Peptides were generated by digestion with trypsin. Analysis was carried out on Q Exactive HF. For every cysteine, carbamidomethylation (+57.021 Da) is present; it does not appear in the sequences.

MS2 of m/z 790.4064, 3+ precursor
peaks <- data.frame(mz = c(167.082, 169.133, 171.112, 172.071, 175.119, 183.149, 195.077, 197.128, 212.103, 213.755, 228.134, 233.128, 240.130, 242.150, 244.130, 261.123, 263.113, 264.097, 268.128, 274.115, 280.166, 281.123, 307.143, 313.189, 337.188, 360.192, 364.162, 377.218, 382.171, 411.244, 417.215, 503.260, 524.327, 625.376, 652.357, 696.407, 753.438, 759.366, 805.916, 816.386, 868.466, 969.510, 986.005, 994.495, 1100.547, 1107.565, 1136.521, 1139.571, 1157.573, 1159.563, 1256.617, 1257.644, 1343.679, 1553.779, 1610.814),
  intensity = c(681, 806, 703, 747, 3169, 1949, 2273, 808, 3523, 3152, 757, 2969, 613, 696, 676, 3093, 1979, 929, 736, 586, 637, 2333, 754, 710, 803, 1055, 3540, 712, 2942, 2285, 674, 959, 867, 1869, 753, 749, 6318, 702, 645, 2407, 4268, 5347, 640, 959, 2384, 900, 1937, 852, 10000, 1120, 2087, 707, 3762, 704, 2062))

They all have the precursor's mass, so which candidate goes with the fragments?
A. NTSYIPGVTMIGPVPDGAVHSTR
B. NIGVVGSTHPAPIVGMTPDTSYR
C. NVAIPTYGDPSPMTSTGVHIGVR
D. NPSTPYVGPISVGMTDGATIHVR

D. b and y ions matched to peaks: 1 for A, 2 for B, 4 for C and 20 for D.

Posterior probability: 0.99
Peak labels:
y_1 175.119
y_3 411.244
y_4 524.327
y_5 625.376
y_5++ 313.189
y_6 696.407
y_7 753.438
y_7++ 377.218
y_8 868.466
y_9 969.510
y_10 1100.547
y_11 1157.573
y_12 1256.617
y_13 1343.679
y_15 1553.779
y_16 1610.814
y_16++ 805.916
b_2 212.103
b_7 759.366
b_8 816.386
y_11-H2O 1139.571
b_2-NH3 195.077
b_3-H2O 281.123
b_4-H2O 382.171
int. PY-CO 233.128
int. SVG 244.130
int. PY 261.123
int. PYV 360.192
int. PYVG 417.215